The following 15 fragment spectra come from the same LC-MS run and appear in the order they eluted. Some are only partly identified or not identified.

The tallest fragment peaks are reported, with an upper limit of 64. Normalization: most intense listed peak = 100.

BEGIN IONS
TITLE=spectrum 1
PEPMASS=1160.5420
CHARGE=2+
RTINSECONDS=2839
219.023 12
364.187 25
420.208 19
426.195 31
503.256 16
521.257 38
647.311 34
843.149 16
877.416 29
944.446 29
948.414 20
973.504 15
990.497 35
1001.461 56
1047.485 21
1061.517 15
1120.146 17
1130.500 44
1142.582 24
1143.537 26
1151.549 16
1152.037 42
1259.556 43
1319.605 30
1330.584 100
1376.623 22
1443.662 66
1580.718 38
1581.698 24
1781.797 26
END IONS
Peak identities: 426.195 -> b4 | 503.256 -> y5 | 647.311 -> y7 | 877.416 -> b8 | 944.446 -> y10 | 990.497 -> b9 | 1001.461 -> y11 | 1047.485 -> y21++ | 1061.517 -> b10 | 1130.500 -> y12 | 1151.549 -> precursor-H2O++ | 1152.037 -> precursor-NH3++ | 1259.556 -> y13 | 1319.605 -> b12 | 1330.584 -> y14 | 1376.623 -> b13 | 1443.662 -> y15 | 1580.718 -> y16 | 1781.797 -> y18
Candidate peptides:
* PEAQLSNHLAEEGPAEGSGEAAR - high

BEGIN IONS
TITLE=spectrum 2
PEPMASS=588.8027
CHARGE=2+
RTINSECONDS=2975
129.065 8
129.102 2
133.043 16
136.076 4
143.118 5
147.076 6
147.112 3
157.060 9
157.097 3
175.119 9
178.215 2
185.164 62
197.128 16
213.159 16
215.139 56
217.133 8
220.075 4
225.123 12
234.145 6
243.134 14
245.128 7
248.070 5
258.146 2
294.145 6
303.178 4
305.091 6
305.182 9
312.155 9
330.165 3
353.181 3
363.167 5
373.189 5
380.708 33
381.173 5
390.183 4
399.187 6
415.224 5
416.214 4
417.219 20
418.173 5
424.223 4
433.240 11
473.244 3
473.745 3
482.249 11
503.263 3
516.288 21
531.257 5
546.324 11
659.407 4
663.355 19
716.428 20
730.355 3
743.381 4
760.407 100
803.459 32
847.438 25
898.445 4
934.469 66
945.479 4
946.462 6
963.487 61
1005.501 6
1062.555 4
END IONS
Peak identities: 175.119 -> y1 | 215.139 -> a2 | 217.133 -> int(PF-CO) | 225.123 -> b2-H2O | 243.134 -> b2 | 245.128 -> int(PF) | 303.178 -> y2 | 312.155 -> b3-H2O | 330.165 -> b3 | 380.708 -> y6++ | 399.187 -> b4-H2O | 417.219 -> y3 | 424.223 -> y7++ | 516.288 -> y4 | 663.355 -> y5 | 743.381 -> y6-NH3 | 760.407 -> y6 | 847.438 -> y7 | 934.469 -> y8
Candidate peptides:
* ELSSPFVNQR - high

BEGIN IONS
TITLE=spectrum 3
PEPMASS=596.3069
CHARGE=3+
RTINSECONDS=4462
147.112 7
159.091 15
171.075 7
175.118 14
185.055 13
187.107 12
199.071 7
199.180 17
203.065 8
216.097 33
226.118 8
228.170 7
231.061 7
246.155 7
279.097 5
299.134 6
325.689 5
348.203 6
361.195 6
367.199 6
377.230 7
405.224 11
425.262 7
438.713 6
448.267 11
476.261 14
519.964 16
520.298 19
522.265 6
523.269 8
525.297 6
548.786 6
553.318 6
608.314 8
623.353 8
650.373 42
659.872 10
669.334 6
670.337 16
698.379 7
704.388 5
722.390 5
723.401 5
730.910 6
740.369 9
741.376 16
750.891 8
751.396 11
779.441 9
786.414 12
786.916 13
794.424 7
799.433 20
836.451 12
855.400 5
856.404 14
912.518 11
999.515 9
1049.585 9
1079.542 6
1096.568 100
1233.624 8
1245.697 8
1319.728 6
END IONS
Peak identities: 159.091 -> W immonium | 175.118 -> y1 | 199.071 -> b2-NH3 | 216.097 -> b2 | 226.118 -> int(PQ) | 325.689 -> y5++ | 348.203 -> int(PLH) | 405.224 -> int(GPLH) | 425.262 -> y3 | 476.261 -> int(PQHL) | 548.786 -> y8++ | 553.318 -> y4 | 608.314 -> int(PLHPY) | 650.373 -> y5 | 722.390 -> y11++ | 750.891 -> y12++ | 751.396 -> y12++ iso1 | 786.414 -> y13++ | 786.916 -> y13++ iso1 | 836.451 -> y6 | 999.515 -> y7 | 1079.542 -> y8-NH3 | 1096.568 -> y8 | 1233.624 -> y9
Candidate peptides:
* TNAGPLHPYWPQHLR - high

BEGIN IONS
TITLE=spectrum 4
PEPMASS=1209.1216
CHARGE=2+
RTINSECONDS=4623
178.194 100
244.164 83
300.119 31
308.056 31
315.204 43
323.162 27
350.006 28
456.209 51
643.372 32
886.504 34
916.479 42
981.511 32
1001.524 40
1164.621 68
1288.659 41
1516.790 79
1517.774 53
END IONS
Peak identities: 244.164 -> y2 | 300.119 -> b3-H2O | 315.204 -> y3 | 456.209 -> b5-H2O | 643.372 -> y6 | 886.504 -> y8 | 1001.524 -> y9 | 1288.659 -> y12 | 1516.790 -> y14
Candidate peptides:
* STEVGITNVDLSTVDKDQSIAPK - fairly high

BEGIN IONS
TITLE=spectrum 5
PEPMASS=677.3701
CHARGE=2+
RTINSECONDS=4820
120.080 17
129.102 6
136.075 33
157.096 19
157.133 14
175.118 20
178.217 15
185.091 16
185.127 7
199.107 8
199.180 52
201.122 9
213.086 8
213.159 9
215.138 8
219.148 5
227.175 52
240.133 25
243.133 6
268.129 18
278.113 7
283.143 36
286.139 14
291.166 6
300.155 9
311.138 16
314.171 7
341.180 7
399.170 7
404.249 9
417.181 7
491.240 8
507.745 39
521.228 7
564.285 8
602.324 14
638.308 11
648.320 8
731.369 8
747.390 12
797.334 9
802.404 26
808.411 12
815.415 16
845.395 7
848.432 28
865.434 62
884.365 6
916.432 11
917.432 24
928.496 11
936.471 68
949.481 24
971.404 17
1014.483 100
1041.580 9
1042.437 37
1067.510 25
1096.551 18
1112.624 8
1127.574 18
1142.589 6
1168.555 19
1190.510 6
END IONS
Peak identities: 175.118 -> y1 | 199.180 -> a2 | 227.175 -> b2 | 507.745 -> y9++ | 564.285 -> y10++ | 602.324 -> y5 | 731.369 -> y6 | 802.404 -> y7 | 917.432 -> y8 | 1014.483 -> y9 | 1127.574 -> y10
Candidate peptides:
* LLLPDAEAQLDR - high

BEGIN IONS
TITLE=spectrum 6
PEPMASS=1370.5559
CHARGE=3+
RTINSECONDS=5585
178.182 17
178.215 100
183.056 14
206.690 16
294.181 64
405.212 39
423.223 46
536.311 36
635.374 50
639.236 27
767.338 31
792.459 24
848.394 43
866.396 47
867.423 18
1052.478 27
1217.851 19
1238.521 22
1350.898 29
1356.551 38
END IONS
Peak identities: 294.181 -> y2 | 405.212 -> y3-H2O | 423.223 -> y3 | 536.311 -> y4 | 635.374 -> y5 | 639.236 -> b5 | 767.338 -> b6 | 848.394 -> b7-H2O | 866.396 -> b7 | 1052.478 -> b8
Candidate peptides:
* HDEEQKVWDEEIDDDDDDNC[Carbamidomethyl]NN[Deamidated]DEDEVRVIEFK - very low
* HDEEQKVWDEEIDDDDDDN[Deamidated]C[Carbamidomethyl]NNDEDEVRVIEFK - very low
* HDEEQKVWDEEIDDDDDDNC[Carbamidomethyl]N[Deamidated]NDEDEVRVIEFK - very low
* HDEEQKVWDEEIDDDDDDNC[Carbamidomethyl]NNDEDEVRVIEFK as its M+1 isotope - very low
The 1 Da shift has two readings: isotope or deamidation.

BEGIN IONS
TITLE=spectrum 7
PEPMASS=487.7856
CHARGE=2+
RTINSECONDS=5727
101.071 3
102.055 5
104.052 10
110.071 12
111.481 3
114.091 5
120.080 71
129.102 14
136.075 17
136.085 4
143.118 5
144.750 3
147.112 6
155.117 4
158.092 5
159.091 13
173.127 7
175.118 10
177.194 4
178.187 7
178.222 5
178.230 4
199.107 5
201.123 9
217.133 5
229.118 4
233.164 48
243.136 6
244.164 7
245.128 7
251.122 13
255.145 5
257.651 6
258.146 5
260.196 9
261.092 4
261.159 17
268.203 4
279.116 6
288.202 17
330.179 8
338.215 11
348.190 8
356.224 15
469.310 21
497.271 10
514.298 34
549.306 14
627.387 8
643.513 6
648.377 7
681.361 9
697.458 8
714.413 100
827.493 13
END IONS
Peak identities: 101.071 -> Q immonium | 120.080 -> F immonium | 129.102 -> y1-H2O | 147.112 -> y1 | 173.127 -> int(SL-CO) | 201.123 -> int(SL) | 233.164 -> a2 | 257.651 -> y4++ | 258.146 -> y2 | 261.159 -> b2 | 330.179 -> b3-H2O | 348.190 -> b3 | 497.271 -> y4-NH3 | 514.298 -> y4 | 627.387 -> y5 | 714.413 -> y6
Candidate peptides:
* LFSLKQQ[Ammonia-loss]K - very low
* LFSLKQ[Ammonia-loss]QK - very low
The fragments leave the site open.

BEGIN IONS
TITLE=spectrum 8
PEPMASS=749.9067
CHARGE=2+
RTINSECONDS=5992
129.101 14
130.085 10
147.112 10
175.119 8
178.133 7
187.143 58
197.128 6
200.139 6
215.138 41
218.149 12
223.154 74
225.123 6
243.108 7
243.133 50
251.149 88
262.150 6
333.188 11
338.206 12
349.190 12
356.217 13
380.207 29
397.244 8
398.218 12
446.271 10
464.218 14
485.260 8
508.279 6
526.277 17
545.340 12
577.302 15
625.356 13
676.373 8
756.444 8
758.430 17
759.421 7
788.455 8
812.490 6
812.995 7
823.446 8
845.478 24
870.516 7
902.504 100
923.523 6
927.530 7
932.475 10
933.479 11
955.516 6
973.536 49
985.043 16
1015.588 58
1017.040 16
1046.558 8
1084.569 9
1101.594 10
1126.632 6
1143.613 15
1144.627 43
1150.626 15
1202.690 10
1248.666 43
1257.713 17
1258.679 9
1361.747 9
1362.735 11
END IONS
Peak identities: 129.101 -> y1-H2O | 130.085 -> y1-NH3 | 147.112 -> y1 | 200.139 -> y2-H2O | 218.149 -> y2 | 223.154 -> a2 | 251.149 -> b2 | 349.190 -> y3 | 380.207 -> b3-H2O | 397.244 -> int(PSLV) | 398.218 -> b3 | 464.218 -> y4 | 526.277 -> b4 | 577.302 -> y5 | 625.356 -> int(PSLVLD) | 676.373 -> y6 | 823.446 -> b7 | 973.536 -> y9 | 1084.569 -> y10-NH3 | 1101.594 -> y10 | 1150.626 -> b10 | 1248.666 -> y11 | 1361.747 -> y12
Candidate peptides:
* HLFQPSLVLDMAK - high

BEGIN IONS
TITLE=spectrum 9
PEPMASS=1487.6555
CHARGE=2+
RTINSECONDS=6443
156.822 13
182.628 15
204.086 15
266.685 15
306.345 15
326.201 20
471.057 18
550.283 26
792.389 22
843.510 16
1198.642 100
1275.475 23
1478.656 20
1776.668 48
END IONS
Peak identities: 550.283 -> y4 | 792.389 -> y6 | 1198.642 -> y10 | 1275.475 -> b10 | 1478.656 -> precursor-H2O++ | 1776.668 -> b14
Candidate peptides:
* KPEDWDEEMDGEWEPPVIQNPE[Methyl]YK - very low

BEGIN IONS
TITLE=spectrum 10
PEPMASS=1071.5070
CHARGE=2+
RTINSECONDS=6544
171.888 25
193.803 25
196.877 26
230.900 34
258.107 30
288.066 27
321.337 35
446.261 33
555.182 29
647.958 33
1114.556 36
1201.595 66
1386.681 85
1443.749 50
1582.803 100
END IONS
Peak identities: 258.107 -> b3 | 1114.556 -> y10 | 1201.595 -> y11 | 1386.681 -> y13 | 1582.803 -> y15
Candidate peptides:
* AADMGNPVGQSGLGMAYLYGR[Methyl] - very low

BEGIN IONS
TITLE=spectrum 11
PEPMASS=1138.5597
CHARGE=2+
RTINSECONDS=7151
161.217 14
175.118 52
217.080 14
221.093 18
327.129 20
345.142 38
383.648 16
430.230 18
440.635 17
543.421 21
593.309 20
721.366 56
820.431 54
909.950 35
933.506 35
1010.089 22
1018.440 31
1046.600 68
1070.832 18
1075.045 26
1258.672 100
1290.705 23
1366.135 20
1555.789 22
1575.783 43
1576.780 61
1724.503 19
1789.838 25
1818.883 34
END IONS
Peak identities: 175.118 -> y1 | 217.080 -> int(TD) | 221.093 -> int(GY) | 327.129 -> b4-H2O | 345.142 -> b4 | 593.309 -> y5 | 721.366 -> y7 | 820.431 -> y8 | 909.950 -> y17++ | 933.506 -> y9 | 1018.440 -> b10 | 1046.600 -> y10 | 1258.672 -> y12 | 1555.789 -> b15 | 1575.783 -> y15 | 1576.780 -> y15 iso1 | 1818.883 -> y17
Candidate peptides:
* GATDIDKN[Ammonia-loss]GYPDLIVGAFGVDR - low

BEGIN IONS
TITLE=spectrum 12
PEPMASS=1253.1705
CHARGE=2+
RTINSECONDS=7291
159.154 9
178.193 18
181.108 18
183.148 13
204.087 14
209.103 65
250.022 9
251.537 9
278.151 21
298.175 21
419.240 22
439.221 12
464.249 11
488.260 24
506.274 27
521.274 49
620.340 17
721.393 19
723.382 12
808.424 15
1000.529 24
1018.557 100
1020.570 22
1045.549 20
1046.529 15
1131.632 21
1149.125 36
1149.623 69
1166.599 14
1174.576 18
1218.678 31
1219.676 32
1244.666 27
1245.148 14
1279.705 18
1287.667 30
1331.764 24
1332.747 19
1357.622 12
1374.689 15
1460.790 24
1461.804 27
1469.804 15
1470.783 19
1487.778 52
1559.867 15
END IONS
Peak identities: 181.108 -> a2 | 209.103 -> b2 | 278.151 -> y2 | 298.175 -> int(PLS) | 419.240 -> b4 | 464.249 -> y4 | 488.260 -> b5-H2O | 506.274 -> b5 | 521.274 -> y5 | 620.340 -> y6 | 721.393 -> y7 | 808.424 -> y8 | 1000.529 -> y19++ | 1018.557 -> y10 | 1045.549 -> b10 | 1131.632 -> y11 | 1149.125 -> y22++ | 1149.623 -> y22++ iso1 | 1174.576 -> b11 | 1218.678 -> y12 | 1219.676 -> y12 iso1 | 1244.666 -> precursor-NH3++ | 1287.667 -> b12 | 1331.764 -> y13 | 1374.689 -> b13 | 1460.790 -> y14 | 1461.804 -> y14 iso1 | 1470.783 -> b14-NH3 | 1487.778 -> b14 | 1559.867 -> y15
Candidate peptides:
* HAPLSPNQTVEISLPLSTVGSVMK - high

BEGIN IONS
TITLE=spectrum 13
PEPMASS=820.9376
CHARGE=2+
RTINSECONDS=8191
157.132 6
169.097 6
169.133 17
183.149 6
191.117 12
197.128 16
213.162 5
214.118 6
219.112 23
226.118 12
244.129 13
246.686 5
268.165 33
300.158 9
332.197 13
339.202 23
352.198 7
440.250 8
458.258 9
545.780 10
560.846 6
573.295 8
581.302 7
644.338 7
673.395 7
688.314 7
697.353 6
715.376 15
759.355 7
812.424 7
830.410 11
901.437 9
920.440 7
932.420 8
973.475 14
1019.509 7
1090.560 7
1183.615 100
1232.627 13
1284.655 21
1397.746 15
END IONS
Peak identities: 226.118 -> b2-H2O | 244.129 -> b2 | 339.202 -> b3-H2O | 352.198 -> y2 | 440.250 -> b4-H2O | 458.258 -> b4 | 759.355 -> y5 | 812.424 -> precursor-NH3++ | 973.475 -> y7 | 1183.615 -> y9 | 1284.655 -> y10 | 1397.746 -> y11
Candidate peptides:
* DKLTPITIFMEYR[Methyl] - medium
* DKLTPITIFME[Methyl]YR - very low
The fragments leave the site open.

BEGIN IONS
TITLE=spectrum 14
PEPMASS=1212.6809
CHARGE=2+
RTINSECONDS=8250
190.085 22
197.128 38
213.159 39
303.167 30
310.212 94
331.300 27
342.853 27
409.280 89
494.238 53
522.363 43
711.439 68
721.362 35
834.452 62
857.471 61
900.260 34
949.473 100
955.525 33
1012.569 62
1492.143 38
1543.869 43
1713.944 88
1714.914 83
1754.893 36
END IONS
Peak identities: 190.085 -> y2 | 197.128 -> int(PV) | 213.159 -> int(VL) | 303.167 -> y3 | 310.212 -> int(IPV) | 409.280 -> int(PVLV) | 494.238 -> b4 | 522.363 -> int(PVLVL) | 711.439 -> y7 | 721.362 -> b6 | 834.452 -> b7 | 857.471 -> b15++ | 949.473 -> b8 | 955.525 -> b17++ | 1713.944 -> b15
Candidate peptides:
* NELHNLLDKPQLQGIPVLVLGN - fairly high

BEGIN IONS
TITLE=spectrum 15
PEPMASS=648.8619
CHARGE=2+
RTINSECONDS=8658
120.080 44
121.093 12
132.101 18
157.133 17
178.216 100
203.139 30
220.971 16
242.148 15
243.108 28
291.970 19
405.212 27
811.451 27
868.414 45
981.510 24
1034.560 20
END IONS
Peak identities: 132.101 -> y1 | 203.139 -> y2 | 868.414 -> b8 | 981.510 -> b9
Candidate peptides:
* WVGGPEIELIAI - fairly high

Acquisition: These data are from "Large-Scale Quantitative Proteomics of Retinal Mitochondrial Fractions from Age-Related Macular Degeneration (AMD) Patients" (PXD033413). The sample material stems from Homo sapiens. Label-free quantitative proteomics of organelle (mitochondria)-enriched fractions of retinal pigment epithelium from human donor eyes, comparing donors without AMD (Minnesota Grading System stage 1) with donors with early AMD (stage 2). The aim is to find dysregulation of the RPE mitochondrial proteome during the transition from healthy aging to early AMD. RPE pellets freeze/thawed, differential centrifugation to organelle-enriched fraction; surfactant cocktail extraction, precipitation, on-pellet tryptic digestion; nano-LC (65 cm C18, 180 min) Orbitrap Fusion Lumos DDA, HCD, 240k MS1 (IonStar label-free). Experimental condition: material: retinal pigment epithelium, organelle-enriched fraction; clinical group: early AMD (Minnesota Grading System stage 2). Proteins were proteolysed with trypsin. The mass spectrometer used for acquisition was Orbitrap Fusion Lumos.